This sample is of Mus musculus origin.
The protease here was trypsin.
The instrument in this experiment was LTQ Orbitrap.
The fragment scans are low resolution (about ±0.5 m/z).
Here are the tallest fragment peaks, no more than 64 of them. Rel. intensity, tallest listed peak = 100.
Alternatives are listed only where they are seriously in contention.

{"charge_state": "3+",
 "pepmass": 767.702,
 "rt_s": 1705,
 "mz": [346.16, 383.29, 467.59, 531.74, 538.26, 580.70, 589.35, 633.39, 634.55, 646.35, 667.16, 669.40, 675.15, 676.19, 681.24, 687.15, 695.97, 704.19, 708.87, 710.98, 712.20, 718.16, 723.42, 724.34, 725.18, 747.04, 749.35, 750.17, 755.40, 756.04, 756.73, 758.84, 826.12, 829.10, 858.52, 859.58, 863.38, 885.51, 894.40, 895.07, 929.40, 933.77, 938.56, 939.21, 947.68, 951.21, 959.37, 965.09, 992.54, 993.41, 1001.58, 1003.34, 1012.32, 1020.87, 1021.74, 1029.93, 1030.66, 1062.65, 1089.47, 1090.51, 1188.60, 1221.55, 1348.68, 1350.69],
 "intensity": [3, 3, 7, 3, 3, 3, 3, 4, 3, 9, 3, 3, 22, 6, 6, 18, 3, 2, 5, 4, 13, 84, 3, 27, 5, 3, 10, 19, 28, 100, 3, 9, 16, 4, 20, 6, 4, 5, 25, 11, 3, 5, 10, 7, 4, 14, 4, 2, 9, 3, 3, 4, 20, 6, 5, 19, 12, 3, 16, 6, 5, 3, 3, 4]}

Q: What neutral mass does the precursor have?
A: Multiplying (m/z − 1.00728) by 3 gives a neutral mass of 2300.084 Da.

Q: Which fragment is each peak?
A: 1062.65 y9+ | 646.35 y11++ | 710.98 y12++ | 826.12 y14++ | 894.40 y15++ | 951.21 y16++ | 1001.58 y17++ | 1029.93 y18++ | 687.15 y18+++ | 858.52 y7-H2O+ | 383.29 b4-H2O+ | 633.39 b6-H2O+ | 863.38 b8-H2O+ | 1221.55 b11-H2O+ | 718.16 b19-H2O+++ | 724.34 b19+++ or a7+ | 992.54 b9-H2O+ or y17-H2O++ | 859.58 y7-H2O+ isotope

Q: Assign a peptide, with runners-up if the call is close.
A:
1) ELGTLHTEETQEGSQK(+6)HEEL [99%]

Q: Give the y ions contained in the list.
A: y9, y11, y12, y14, y15, y16, y17 and y18.

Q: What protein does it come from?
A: UDP-glucose:glycoprotein glucosyltransferase 1 (Uggt1, Q6P5E4), residues 1532 to 1551.